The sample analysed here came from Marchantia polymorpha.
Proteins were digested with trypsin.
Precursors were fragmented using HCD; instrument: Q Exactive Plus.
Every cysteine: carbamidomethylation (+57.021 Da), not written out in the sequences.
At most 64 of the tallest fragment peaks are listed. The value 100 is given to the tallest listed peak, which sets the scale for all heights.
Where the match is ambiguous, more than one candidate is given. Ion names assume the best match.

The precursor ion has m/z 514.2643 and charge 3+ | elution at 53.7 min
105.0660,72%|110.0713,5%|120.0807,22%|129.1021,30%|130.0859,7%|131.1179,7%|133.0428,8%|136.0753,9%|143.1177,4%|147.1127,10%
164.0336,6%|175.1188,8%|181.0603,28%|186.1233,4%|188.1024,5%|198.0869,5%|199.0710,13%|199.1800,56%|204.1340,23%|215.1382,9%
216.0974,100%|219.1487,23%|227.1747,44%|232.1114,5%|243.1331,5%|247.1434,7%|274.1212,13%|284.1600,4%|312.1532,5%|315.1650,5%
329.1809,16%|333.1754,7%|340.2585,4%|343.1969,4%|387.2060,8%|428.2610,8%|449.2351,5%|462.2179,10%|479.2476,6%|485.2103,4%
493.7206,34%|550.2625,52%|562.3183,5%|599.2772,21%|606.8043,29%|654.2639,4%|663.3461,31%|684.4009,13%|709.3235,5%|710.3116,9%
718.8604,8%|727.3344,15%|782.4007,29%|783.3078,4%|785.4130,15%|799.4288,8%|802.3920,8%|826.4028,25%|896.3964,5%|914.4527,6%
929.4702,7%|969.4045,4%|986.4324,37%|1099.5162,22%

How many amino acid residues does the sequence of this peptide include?
The peptide has 13 residues.

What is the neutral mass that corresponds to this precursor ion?
The neutral mass is 1539.771 Da, from (m/z − 1.00728) × 3.

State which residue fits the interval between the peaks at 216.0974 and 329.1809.
It works out to 113.0835, which fits leucine or isoleucine (L/I) (residue mass 113.0841).

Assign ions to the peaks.
* 110.0713 = immonium H
* 129.1021 = y1-H2O+
* 130.0859 = y1-NH3+
* 133.0428 = immonium C(cam)
* 147.1127 = y1+
* 186.1233 = y2-H2O+
* 188.1024 = a2+
* 198.0869 = b2-H2O+
* 199.0710 = b2-NH3+
* 199.1800 = internal LL-CO
* 204.1340 = y2+
* 216.0974 = b2+
* 227.1747 = internal LL
* 274.1212 = internal LC
* 312.1532 = b3-NH3+
* 315.1650 = y3-H2O+
* 329.1809 = b3+
* 333.1754 = y3+
* 340.2585 = internal LLL
* 387.2060 = internal LLC
* 462.2179 = y4+
* 485.2103 = y8-NH3++
* 493.7206 = y8++
* 550.2625 = y9++
* 599.2772 = y5+
* 606.8043 = y10++
* 663.3461 = y11++
* 709.3235 = y6-H2O+
* 710.3116 = y6-NH3+
* 718.8604 = y12-NH3++
* 727.3344 = y6+
* 826.4028 = y7+
* 969.4045 = y8-NH3+
* 986.4324 = y8+
* 1099.5162 = y9+

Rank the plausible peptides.
1. SQLLLCVQHEEGK | 99%

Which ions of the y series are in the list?
y1, y2, y3, y4, y5, y6, y7, y8, y9, y10 and y11.

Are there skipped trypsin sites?
The peptide contains none.